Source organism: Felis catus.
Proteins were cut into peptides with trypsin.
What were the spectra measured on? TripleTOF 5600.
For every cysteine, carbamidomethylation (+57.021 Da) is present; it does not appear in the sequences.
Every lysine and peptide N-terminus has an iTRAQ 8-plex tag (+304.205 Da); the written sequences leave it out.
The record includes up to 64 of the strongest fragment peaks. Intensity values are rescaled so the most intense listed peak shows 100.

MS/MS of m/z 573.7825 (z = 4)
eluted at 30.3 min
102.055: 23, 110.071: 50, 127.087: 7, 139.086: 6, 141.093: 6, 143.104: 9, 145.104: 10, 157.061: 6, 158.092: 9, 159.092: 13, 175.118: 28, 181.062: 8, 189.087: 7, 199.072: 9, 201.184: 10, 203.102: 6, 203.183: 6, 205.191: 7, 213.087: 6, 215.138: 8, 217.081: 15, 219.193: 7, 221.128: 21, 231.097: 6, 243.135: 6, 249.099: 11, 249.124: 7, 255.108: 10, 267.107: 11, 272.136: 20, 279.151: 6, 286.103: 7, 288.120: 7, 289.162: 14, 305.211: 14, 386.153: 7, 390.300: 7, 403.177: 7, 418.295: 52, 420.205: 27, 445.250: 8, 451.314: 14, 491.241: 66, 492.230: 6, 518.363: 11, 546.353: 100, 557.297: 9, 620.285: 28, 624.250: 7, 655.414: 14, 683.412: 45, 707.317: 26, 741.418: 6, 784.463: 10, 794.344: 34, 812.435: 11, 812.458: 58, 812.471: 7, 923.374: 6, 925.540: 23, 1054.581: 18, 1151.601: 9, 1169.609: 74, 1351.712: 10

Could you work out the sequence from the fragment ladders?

The 4+ precursor ion, m/z 573.7825, has neutral mass 2291.101 Da.

Reading from the C-terminal end, the y series starts at water plus a proton (19.018):
y1 175.118: +156.100 = R
y2 289.162: +114.044 = N
y3 420.205: +131.043 = M
y4 491.241: +71.036 = A
y5 620.285: +129.044 = E
y6 707.317: +87.032 = S
y7 794.344: +87.027 = S
Gap from the last y ion to MH+: 1497.76 = a gap of unknown composition

b series | from N-terminus | start H+ (1.007):
b1 418.295: +417.288 = L/I with the terminal +304.21
b2 546.353: +128.058 = Q
b3 683.412: +137.059 = H
b4 812.458: +129.046 = E
b5 925.540: +113.082 = L/I
b6 1054.581: +129.041 = E
b7 1169.609: +115.028 = D

Given the precursor mass, the b ion at 1169.609 and the y ion at 794.344 break bonds that are 329.16 apart: a gap of unknown composition

Partial sequence: LQHELED{329.16}SSEAMNR. I and L are not distinguished.

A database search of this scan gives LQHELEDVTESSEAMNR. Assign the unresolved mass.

VTE weighs 329.159, for the gap of 329.16.
Calculated mass 2291.101 Da; observed 2291.101 Da.

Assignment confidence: almost certain, 99%
Peak identities:
102.055  Imm-E
110.071  Imm-H
158.092  y1-NH3
175.118  y1
189.087  int ES-CO
199.072  int ES-H2O
203.102  int TE-CO
213.087  int TE-H2O
215.138  int EL-CO
217.081  int ES
231.097  int TE
243.135  int EL
249.099  int HE-H2O
267.107  int HE
272.136  y2-NH3
288.120  int SEA
289.162  y2
305.211  tag ion
390.300  a1
403.177  y3-NH3
418.295  b1
420.205  y3
491.241  y4
518.363  a2
546.353  b2
620.285  y5
655.414  a3
683.412  b3
707.317  y6
784.463  a4
794.344  y7
812.458  b4
925.540  b5
1054.581  b6
1151.601  b7-H2O
1169.609  b7
1351.712  b9-H2O